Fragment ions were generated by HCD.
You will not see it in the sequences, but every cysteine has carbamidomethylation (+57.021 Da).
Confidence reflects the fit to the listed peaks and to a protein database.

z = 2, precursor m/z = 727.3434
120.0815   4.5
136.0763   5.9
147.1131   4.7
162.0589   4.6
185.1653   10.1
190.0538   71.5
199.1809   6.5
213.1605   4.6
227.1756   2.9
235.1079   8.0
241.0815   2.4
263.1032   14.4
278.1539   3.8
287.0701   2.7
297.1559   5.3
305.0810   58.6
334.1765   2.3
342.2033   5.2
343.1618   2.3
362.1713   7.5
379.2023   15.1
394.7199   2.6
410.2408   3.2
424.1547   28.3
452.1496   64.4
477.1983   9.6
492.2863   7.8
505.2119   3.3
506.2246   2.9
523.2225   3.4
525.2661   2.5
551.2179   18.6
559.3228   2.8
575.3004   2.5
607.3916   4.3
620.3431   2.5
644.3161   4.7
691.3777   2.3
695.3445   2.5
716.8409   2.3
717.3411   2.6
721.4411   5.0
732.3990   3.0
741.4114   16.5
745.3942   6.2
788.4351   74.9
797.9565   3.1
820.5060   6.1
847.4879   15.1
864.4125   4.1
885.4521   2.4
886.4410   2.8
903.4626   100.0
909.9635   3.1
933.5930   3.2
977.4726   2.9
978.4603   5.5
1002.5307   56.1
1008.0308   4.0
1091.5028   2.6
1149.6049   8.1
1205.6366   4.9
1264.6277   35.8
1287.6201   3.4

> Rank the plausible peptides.
(ac)-M(ox)DFVDPAQITMK
Confidence in the match: almost certain, 99%
Next best: none

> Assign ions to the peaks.
  903.4626 y8
  788.4351 y7
  190.0538 b1
  452.1496 b3
  305.0810 b2
  1002.5307 y9
  1264.6277 y11
  424.1547 a3
  551.2179 b4
  379.2023 y3
  263.1032 internal-DF
  477.1983 internal-DFVD
  1149.6049 y10
  235.1079 internal-DF-CO
  492.2863 y4
  362.1713 y3-NH3
  297.1559 internal-PAQ
  147.1131 y1
  162.0589 a1
  120.0815 imm. F
  278.1539 y2
  523.2225 a4
  410.2408 internal-PAQI
  886.4410 y8-NH3
  287.0701 b2-H2O
  394.7199 y7++
  620.3431 y5
  695.3445 prec-CH4SO++
  575.3004 y10++
  241.0815 b2-CH4SO
  885.4521 y8-H2O
  691.3777 y6

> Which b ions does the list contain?
b1, b2, b3 and b4.

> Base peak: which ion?
That peak, m/z 903.4626, is y8: the last 8 residues (DPAQITMK), charge 1+.

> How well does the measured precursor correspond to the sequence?
A theoretical m/z of 727.3387 puts the error at +6.4 ppm.

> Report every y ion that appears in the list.
y1, y2, y3, y4, y5, y6, y7, y8, y9, y10 and y11.